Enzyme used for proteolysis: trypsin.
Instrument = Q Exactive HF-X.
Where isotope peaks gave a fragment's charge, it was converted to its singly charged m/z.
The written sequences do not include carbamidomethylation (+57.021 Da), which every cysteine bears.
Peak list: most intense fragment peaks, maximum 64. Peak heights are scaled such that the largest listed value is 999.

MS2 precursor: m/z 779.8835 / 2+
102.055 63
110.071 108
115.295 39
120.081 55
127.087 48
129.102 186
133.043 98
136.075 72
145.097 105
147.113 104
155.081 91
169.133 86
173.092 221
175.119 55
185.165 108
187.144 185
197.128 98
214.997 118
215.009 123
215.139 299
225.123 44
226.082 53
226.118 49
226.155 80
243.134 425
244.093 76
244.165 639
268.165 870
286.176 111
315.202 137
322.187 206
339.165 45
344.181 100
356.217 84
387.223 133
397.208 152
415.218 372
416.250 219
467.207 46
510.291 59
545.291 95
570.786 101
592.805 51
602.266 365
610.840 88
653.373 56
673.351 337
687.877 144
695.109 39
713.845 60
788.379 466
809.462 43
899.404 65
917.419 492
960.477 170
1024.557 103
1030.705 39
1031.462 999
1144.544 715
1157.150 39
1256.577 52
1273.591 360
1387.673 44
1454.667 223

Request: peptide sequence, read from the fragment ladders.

A precursor at m/z 779.8835 with charge 2+ means a neutral mass of 1557.752 Da.

y ladder from the C-terminus, baseline water + proton = 19.018:
y1 147.113: +128.095 = K
y2 244.165: +97.052 = P
y3 315.202: +71.037 = A
y4 416.250: +101.048 = T
y5 545.291: +129.041 = E
y(n) 673.351: +128.060 = a gap that could be Q, or A + G
y(n) 788.379: +115.028 = D
y(n) 917.419: +129.040 = E
y(n) 1031.462: +114.043 = N
y(n) 1144.544: +113.082 = L/I
y(n) 1273.591: +129.047 = E
Going from the last y ion to the whole peptide (MH+): 285.17 = residues left unassigned

For the b series, read from the N-terminus and start from a proton (1.007):
b2 173.092: +172.085 = a gap that could be A + T
b3 286.176: +113.084 = L/I
b4 415.218: +129.042 = E

These singly charged ions give only part of the sequence: [172.085]LELNED[128.060]ETAPK. I and L are not distinguished.

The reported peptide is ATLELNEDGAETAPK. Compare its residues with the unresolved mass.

172.085 Da is AT, whose residues add up to 172.085.
128.060 Da is GA, whose residues add up to 128.059.
The peptide's calculated mass is 1557.752 Da.

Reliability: secure
Fragment assignments:
1031.462,y10
268.165,b3-H2O
1144.544,y11
244.165,y2
917.419,y9
788.379,y8
243.134,internal LE
415.218,b4
1273.591,y12
673.351,y7
215.139,internal TL
173.092,b2
416.250,y4
129.102,y1-H2O
187.144,internal TL-CO
397.208,b4-H2O
315.202,y3
387.223,a4
286.176,b3
145.097,a2
147.113,y1
344.181,internal TLE
197.128,internal TL-H2O
545.291,y5
155.081,b2-H2O
356.217,internal LEL
226.155,y2-H2O
244.093,internal NE
899.404,y9-H2O
102.055,imm(E)
510.291,b5-H2O
226.082,internal NE-H2O
225.123,internal LE-H2O